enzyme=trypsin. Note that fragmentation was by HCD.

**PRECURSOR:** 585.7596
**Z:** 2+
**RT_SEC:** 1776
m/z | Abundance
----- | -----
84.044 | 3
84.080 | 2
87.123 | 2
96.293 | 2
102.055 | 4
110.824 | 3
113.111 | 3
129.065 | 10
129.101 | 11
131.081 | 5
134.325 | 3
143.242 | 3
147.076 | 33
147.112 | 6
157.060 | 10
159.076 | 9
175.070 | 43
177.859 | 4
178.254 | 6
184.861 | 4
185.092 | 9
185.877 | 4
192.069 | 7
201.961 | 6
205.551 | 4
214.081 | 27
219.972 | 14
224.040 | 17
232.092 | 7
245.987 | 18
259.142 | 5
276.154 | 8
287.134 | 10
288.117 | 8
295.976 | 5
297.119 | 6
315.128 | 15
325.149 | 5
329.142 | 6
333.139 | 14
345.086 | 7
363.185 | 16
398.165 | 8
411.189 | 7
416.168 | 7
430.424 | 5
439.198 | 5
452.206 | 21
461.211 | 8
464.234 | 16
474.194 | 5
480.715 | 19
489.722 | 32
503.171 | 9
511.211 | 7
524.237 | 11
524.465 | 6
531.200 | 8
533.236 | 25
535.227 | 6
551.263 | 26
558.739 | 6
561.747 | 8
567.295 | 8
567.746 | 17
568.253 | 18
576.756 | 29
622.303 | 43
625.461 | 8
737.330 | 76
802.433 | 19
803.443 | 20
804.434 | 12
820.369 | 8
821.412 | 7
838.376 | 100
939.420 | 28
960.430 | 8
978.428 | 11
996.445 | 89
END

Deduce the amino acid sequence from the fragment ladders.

The neutral mass of the precursor (m/z 585.7596, 2+) is 1169.505 Da.

y ions: C-terminus first, starting mass water plus a proton (19.018):
y1 147.112: +128.094 = K
y2 276.154: +129.042 = E
y3 363.185: +87.031 = S
y4 464.234: +101.049 = T
y5 551.263: +87.029 = S
y6 622.303: +71.040 = A
y7 737.330: +115.027 = D
y8 838.376: +101.046 = T
y9 939.420: +101.044 = T
y10 996.445: +57.025 = G
MH+ exceeds the last y ion by 174.07, corresponding to tentatively S + S

Beginning at a proton (1.007), read the b ions from the N-terminus:
b2 175.070: +174.063 = possibly A + C, or S + S
b3 232.092: +57.022 = G
b4 333.139: +101.047 = T

Putting the steps together: (174.063 Da)GTTDASTSEK. This is not a full sequence.

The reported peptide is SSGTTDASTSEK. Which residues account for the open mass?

SS accounts for the 174.063 gap (calc. 174.064).
Peptide mass: 1169.505 Da (calculated).

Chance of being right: 99%
Fragment ions: E-H2O immonium at 84.044 | K-NH3 immonium at 84.080 | E immonium at 102.055 | y1-H2O at 129.101 | GT-CO internal at 131.081 | a2 at 147.076 | y1 at 147.112 | b2-H2O at 157.060 | GT internal at 159.076 | b2 at 175.070 | b3-H2O at 214.081 | b3 at 232.092 | y2 at 276.154 | TDA internal at 288.117 | b4-H2O at 315.128 | b4 at 333.139 | y3 at 363.185 | y9-H2O++ at 461.211 | y4 at 464.234 | y10-H2O++ at 489.722 | b6-H2O at 531.200 | y11-H2O++ at 533.236 | y5 at 551.263 | precursor-H2O++ at 576.756 | y6 at 622.303 | y7 at 737.330 | y8-H2O at 820.369 | y8 at 838.376 | y9 at 939.420 | y10-H2O at 978.428 | y10 at 996.445